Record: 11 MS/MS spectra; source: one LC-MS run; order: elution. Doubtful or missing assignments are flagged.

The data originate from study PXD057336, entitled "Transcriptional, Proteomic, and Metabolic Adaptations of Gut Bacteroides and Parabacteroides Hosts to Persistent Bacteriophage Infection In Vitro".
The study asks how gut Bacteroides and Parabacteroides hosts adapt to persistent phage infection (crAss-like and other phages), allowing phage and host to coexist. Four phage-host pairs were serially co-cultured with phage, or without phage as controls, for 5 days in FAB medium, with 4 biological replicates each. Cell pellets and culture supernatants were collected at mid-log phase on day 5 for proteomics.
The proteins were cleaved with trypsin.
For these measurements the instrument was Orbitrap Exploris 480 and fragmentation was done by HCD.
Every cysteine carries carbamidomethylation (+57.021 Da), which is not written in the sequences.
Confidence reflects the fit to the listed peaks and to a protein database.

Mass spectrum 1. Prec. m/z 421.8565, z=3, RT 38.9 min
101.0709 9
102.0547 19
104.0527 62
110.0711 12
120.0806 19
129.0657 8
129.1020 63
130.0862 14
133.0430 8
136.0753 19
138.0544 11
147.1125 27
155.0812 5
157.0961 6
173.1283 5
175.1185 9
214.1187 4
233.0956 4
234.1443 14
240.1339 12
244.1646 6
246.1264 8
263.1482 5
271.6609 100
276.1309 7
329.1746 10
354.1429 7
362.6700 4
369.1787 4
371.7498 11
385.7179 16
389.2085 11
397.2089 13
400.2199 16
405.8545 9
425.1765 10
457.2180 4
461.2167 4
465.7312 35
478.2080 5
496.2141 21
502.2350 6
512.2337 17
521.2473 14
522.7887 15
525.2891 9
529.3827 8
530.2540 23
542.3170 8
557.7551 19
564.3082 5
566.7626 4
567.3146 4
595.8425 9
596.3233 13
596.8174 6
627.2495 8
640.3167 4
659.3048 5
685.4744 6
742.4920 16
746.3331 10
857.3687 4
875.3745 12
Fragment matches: {"immonium E": 102.0547, "immonium M": 104.0527, "immonium F": 120.0806, "y1-H2O": 129.1020, "y1-NH3": 130.0862, "immonium Y": 136.0753, "y1": 147.1125, "a2": 233.0956, "y2": 234.1443, "y3": 397.2089, "b7-H2O(2+)": 425.1765, "y8(2+)": 502.2350, "y4": 512.2337, "y9-H2O(2+)": 557.7551, "y9(2+)": 566.7626, "y5": 659.3048, "y6": 746.3331, "y7-H2O": 857.3687, "y7": 875.3745}
Candidate: MEKESFDYSK, probability 99%
Matched intensity: 40%
Residues whose order the peaks leave open: none
Probable second peptide in the scan: VGGVILRK, charge 2, m/z 421.28; its peaks: b2 157.0961, b3 214.1187, y4 529.3827, y6 685.4744, y7 742.4920

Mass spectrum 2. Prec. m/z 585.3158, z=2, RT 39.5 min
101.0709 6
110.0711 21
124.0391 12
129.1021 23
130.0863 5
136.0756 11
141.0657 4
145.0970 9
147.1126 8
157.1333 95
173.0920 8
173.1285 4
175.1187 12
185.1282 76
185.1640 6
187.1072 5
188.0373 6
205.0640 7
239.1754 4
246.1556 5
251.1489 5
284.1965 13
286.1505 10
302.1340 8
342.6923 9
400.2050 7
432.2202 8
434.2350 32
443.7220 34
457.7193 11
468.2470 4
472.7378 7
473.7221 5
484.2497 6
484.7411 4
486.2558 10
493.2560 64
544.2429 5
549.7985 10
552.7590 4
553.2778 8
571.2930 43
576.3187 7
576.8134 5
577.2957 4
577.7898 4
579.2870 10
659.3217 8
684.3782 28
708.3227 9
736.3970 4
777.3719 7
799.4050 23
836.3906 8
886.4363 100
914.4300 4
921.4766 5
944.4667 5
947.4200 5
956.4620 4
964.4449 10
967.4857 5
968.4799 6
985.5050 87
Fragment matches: {"immonium H": 110.0711, "a2": 157.1333, "y1": 175.1187, "b2": 185.1282, "int. VS": 187.1072, "int. IH": 251.1489, "b3": 284.1965, "y5(2+)": 286.1505, "int. VSD": 302.1340, "y6(2+)": 342.6923, "y7(2+)": 400.2050, "y4": 434.2350, "y8(2+)": 443.7220, "b5-H2O": 468.2470, "y9-H2O(2+)": 484.2497, "y9-NH3(2+)": 484.7411, "b5": 486.2558, "y9(2+)": 493.2560, "y10(2+)": 549.7985, "y5-H2O": 553.2778, "y5": 571.2930, "y6": 684.3782, "b7": 736.3970, "y7": 799.4050, "y8": 886.4363, "y9-H2O": 967.4857, "y9-NH3": 968.4799, "y9": 985.5050}
Candidate: AIVSDIHGTTR, probability 99%
Matched intensity: 74%
Residues whose order the peaks leave open: G8-T10

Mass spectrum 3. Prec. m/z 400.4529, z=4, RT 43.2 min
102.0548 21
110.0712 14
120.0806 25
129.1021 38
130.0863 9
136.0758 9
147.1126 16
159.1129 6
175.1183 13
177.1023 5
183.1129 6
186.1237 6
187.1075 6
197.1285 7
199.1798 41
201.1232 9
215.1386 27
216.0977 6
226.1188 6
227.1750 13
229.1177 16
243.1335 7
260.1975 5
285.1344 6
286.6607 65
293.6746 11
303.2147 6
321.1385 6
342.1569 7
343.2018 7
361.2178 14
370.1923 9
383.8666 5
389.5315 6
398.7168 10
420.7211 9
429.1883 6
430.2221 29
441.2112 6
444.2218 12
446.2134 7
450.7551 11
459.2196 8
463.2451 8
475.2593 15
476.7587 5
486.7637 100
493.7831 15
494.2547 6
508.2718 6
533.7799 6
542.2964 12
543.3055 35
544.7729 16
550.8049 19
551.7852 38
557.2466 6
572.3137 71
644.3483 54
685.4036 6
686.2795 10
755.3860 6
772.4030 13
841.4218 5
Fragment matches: {"immonium E": 102.0548, "immonium H": 110.0712, "immonium F": 120.0806, "y1-H2O": 129.1021, "y1-NH3": 130.0863, "y1": 147.1126, "a2": 177.1023, "y5(2+)": 286.6607, "y2": 303.2147, "b3": 342.1569, "y6(2+)": 343.2018, "y7-H2O(2+)": 398.7168, "b4": 429.1883, "y4": 475.2593, "b5": 557.2466, "y5": 572.3137, "y6": 685.4036, "b6": 686.2795}
Candidate: GFHSQEVELPGDRK, probability 99%
Matched intensity: 34%
Residues whose order the peaks leave open: G1-H3, V7-E8, G11-D12

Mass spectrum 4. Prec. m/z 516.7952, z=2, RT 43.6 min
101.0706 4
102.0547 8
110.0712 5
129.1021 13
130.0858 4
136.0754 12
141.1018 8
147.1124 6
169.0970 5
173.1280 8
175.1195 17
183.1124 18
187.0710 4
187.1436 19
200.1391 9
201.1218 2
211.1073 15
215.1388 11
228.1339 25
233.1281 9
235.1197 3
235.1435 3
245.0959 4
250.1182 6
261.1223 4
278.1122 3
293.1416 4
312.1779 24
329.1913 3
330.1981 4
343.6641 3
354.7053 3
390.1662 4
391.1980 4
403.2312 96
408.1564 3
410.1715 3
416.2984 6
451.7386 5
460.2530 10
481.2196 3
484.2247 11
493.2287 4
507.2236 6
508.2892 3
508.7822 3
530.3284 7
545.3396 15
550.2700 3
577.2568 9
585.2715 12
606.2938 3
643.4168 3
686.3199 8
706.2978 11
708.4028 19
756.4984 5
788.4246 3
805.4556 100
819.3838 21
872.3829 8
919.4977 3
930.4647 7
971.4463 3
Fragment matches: {"immonium E": 102.0547, "immonium Y": 136.0754, "y1": 175.1195, "a2": 200.1391, "b2-NH3": 211.1073, "b2": 228.1339, "int. PY-CO": 233.1281, "int. PY": 261.1223, "y5(2+)": 354.7053, "int. PYE": 390.1662, "y6(2+)": 403.2312, "y3": 416.2984, "y7-NH3(2+)": 451.7386, "y7(2+)": 460.2530, "y4": 545.3396, "y5": 708.4028, "y6-NH3": 788.4246, "y6": 805.4556, "y7": 919.4977}
Candidate: LNPYELKR, probability 99%
Matched intensity: 55%
Residues whose order the peaks leave open: L6-K7
Probable second peptide in the scan: APM(ox)YVVGETTGDHR, charge 3, m/z 516.91; its peaks: b2 169.0970, y2 312.1779, y4 484.2247, y5 585.2715, y6 686.3199, y8 872.3829, y9 971.4463

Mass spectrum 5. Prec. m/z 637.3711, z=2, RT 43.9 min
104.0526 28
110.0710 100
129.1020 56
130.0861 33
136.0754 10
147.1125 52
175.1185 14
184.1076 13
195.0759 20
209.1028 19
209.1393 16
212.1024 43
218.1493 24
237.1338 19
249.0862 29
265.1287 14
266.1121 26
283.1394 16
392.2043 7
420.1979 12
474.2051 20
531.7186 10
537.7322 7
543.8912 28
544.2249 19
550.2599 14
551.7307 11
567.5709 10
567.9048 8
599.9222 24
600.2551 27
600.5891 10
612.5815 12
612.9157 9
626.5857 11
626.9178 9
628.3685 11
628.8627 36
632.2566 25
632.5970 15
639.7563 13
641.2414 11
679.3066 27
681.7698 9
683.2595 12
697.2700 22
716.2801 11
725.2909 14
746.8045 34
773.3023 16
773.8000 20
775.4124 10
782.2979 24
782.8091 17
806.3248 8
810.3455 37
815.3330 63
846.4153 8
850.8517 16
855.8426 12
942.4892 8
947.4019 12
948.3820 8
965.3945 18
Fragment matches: none
Candidate: no confident match

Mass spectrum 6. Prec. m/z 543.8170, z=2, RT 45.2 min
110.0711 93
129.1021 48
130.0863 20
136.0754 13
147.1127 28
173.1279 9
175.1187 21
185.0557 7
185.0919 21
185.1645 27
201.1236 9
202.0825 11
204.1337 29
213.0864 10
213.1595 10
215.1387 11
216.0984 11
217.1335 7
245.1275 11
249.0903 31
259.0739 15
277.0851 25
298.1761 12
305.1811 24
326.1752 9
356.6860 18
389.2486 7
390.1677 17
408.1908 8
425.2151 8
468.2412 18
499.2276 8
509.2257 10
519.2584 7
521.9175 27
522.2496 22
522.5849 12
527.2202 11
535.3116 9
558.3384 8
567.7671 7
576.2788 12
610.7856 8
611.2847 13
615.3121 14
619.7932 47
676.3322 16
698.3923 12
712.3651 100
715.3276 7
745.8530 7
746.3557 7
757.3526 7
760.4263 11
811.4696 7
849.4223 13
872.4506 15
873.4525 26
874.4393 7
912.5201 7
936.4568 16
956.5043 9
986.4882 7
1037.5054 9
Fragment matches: {"y1": 175.1187, "y3": 389.2486, "parent-NH3(2+)": 535.3116, "b6": 698.3923, "y6": 760.4263, "b7": 811.4696, "b8": 912.5201, "y8-NH3": 956.5043}
Candidate: IGRIEELTR, probability 90%
Matched intensity: 8%
Residues whose order the peaks leave open: I1-R3, I4-E6
Probable second peptide in the scan: M(ox)EISNTSHPFYTGK, charge 3, m/z 543.25; its peaks: y1 147.1127, y2 204.1337, b2 277.0851, y3 305.1811, b3 390.1677, y5 615.3121, y6 712.3651, y8 936.4568, y9 1037.5054

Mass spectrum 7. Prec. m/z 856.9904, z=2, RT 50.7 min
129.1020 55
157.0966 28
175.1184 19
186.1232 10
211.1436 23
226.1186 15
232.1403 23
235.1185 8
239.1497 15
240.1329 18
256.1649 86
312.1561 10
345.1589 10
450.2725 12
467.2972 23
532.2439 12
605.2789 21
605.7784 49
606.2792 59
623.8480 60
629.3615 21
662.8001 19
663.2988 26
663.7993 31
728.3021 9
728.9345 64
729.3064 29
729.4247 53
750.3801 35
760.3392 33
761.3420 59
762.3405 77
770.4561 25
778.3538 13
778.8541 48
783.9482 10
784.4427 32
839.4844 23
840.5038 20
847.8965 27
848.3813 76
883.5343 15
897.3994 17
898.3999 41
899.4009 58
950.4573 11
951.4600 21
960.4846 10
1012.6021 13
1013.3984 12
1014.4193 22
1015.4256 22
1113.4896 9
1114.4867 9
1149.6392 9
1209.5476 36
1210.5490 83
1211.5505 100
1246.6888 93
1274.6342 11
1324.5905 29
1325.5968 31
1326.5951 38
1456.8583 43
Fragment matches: {"y1": 175.1184, "b2-H2O": 239.1497, "b2-NH3": 240.1329, "b4-NH3": 450.2725, "b4": 467.2972, "y11(2+)": 623.8480, "y7": 770.4561, "y8": 883.5343, "y10": 1149.6392, "y11": 1246.6888}
Candidate: KQPLPHELPQGTLVR, probability 90%
Matched intensity: 14%
Residues whose order the peaks leave open: K1-L4, H6-E7, P9-V14

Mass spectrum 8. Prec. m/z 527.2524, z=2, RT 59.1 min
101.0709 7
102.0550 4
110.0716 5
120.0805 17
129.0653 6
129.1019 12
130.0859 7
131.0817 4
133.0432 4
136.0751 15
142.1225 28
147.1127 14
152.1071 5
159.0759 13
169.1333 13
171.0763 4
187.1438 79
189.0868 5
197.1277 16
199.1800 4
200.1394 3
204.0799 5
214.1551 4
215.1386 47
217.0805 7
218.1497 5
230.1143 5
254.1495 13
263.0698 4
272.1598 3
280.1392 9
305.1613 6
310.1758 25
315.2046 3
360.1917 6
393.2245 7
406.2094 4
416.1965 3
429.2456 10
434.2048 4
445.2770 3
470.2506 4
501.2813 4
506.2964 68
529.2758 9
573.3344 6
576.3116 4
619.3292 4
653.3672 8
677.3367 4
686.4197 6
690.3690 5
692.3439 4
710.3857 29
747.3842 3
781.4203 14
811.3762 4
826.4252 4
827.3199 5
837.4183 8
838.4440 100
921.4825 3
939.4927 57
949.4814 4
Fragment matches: {"immonium Q": 101.0709, "immonium F": 120.0805, "y1-H2O": 129.1019, "y1-NH3": 130.0859, "y1": 147.1127, "a2": 189.0868, "b2": 217.0805, "y4": 429.2456, "y5": 576.3116, "y6": 690.3690, "y7": 837.4183}
Candidate: TDFNFPGQK, probability 90%
Matched intensity: 12%
Residues whose order the peaks leave open: T1-D2, P6-Q8
Probable second peptide in the scan: ITGAGFPVYK, charge 2, m/z 526.79; its peaks: b2 215.1386, b3 272.1598, y2 310.1758, y4 506.2964, y5 653.3672, y6 710.3857, y7 781.4203, y8 838.4440, y9 939.4927

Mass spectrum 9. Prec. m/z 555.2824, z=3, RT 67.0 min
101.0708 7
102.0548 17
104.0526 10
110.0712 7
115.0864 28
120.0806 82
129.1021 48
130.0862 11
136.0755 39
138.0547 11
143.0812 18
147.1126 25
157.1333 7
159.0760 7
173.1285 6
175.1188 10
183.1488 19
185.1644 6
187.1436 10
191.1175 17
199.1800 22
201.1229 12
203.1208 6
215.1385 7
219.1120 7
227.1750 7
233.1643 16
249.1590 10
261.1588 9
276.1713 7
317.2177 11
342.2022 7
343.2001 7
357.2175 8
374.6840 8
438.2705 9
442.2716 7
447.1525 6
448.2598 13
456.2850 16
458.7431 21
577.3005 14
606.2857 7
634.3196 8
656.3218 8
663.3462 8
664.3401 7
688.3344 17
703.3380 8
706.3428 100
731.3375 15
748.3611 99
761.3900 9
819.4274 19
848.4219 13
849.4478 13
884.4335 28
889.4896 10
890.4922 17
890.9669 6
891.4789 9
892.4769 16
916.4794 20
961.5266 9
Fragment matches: {"immonium E": 102.0548, "immonium M": 104.0526, "a2": 115.0864, "immonium F": 120.0806, "y1-H2O": 129.1021, "y1-NH3": 130.0862, "b2": 143.0812, "y1": 147.1126, "int. AF-CO": 191.1175, "int. AF": 219.1120, "int. FK": 276.1713, "y3": 317.2177, "b7(2+)": 374.6840, "int. EEMG": 447.1525, "y4": 448.2598, "y8(2+)": 458.7431, "y5": 577.3005, "b6": 634.3196, "y6-H2O": 688.3344, "y6": 706.3428, "b7-NH3": 731.3375, "b7": 748.3611, "y13(2+)": 761.3900, "y7": 819.4274, "y8": 916.4794}
Candidate: AAFKTDNPIEEMGIK, probability 99%
Matched intensity: 59%
Residues whose order the peaks leave open: F3-D6, G13-I14

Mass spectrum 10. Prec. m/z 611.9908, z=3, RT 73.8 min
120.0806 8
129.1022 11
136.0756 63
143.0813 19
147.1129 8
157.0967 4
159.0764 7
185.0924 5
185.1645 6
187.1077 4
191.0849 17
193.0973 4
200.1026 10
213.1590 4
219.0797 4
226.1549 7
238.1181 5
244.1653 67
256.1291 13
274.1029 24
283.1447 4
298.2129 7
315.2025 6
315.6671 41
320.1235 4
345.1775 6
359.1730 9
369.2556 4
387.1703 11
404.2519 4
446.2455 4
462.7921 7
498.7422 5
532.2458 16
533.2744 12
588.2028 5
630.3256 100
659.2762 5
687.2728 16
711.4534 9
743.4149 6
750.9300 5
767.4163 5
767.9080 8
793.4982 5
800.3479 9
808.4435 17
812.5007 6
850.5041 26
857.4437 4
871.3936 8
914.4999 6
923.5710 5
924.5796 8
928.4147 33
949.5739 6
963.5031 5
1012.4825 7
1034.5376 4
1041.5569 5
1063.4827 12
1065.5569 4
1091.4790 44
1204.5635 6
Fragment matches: {"immonium F": 120.0806, "a2": 191.0849, "b2": 219.0797, "y6": 711.4534, "y13(2+)": 750.9300, "y14(2+)": 808.4435, "y7": 812.5007, "y8-NH3": 923.5710}
Candidate: SMDGFLNEKTPIIVNR, probability 90%
Matched intensity: 9%
Residues whose order the peaks leave open: S1-M2, G4-K9, P11-R16
Probable second peptide in the scan: YGDDHVIAGYIPSAMPK, charge 3, m/z 611.96; its peaks: y1 147.1129, y2 244.1653, y4 446.2455, y5 533.2744, b5 588.2028, y6 630.3256, b6 687.2728, y7 743.4149, b8 871.3936, b9 928.4147, y9 963.5031, y10 1034.5376, b10 1091.4790, b11 1204.5635

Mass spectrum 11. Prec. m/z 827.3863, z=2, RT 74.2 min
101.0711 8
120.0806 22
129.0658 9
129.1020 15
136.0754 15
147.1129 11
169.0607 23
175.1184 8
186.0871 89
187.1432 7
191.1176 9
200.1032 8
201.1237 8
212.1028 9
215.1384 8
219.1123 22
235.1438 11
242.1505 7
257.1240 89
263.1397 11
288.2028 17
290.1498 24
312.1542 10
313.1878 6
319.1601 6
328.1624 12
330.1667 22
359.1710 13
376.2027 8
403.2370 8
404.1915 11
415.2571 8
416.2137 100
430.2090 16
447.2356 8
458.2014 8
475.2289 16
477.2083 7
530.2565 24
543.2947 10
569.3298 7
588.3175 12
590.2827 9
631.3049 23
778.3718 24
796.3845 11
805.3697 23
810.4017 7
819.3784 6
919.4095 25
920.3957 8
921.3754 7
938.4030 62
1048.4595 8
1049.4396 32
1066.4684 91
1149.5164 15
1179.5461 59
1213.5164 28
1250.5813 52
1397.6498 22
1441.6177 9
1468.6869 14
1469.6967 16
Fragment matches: {"immonium Q": 101.0711, "immonium F": 120.0806, "y1-H2O": 129.1020, "y1": 147.1129, "b2-NH3": 169.0607, "b2": 186.0871, "int. AF-CO": 191.1176, "int. QA": 200.1032, "int. NP": 212.1028, "int. AF": 219.1123, "int. LQ": 242.1505, "b3": 257.1240, "int. AFA": 290.1498, "int. ALQ": 313.1878, "y3": 319.1601, "int. AFAL": 403.2370, "b4": 404.1915, "y4": 416.2137, "a5": 447.2356, "b5-NH3": 458.2014, "b5": 475.2289, "y5": 530.2565, "b6": 588.3175, "y6": 631.3049, "y7": 778.3718, "y8-H2O": 920.3957, "y8-NH3": 921.3754, "y8": 938.4030, "y9-H2O": 1048.4595, "y9-NH3": 1049.4396, "y9": 1066.4684, "y10": 1179.5461, "y11": 1250.5813, "y12": 1397.6498, "y13": 1468.6869, "y13 13C": 1469.6967}
Candidate: GQAFALQCFTNPGDK, probability 99%
Matched intensity: 74%
Residues whose order the peaks leave open: G1-Q2, G13-D14